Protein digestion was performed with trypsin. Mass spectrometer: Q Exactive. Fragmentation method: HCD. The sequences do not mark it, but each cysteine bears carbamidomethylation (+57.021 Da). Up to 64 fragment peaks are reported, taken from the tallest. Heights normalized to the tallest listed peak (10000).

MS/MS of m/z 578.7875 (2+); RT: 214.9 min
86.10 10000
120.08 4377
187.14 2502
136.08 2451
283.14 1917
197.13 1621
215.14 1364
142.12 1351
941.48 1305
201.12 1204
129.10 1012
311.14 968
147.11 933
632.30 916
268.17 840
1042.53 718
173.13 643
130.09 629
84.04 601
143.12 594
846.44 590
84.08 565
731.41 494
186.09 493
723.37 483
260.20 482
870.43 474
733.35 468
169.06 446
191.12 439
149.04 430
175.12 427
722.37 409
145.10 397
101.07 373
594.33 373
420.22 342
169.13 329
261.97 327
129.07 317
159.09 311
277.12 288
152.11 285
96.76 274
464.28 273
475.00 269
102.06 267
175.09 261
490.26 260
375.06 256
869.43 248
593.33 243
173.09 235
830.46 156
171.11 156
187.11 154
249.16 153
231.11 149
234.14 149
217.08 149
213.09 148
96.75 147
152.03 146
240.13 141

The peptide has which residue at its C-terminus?
Lysine, written K.

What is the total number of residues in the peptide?
Residue count: 9.

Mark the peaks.
mz,ion
147.11,y1 +K
234.14,y2 +S
420.22,y3 +W
632.30,y5 +PD
733.35,y6 +T
846.44,y7 +L
311.14,b2 +FY
129.10,y1-H2O
130.09,y1-NH3
283.14,a2
187.14,int LT-CO
197.13,int LT-H2O
213.09,int PD
215.14,int LT
84.08,immonium K-NH3
86.10,immonium L/I
120.08,immonium F
136.08,immonium Y
159.09,immonium W

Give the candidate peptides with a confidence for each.
FYLTPDWSK - 99%

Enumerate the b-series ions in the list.
b2.

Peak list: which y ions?
y1, y2, y3, y5, y6 and y7.

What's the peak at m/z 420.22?
The signal at m/z 420.22 corresponds to y3, namely the last 3 residues (WSK), charge 1+.

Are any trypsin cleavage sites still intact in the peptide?
Zero missed sites.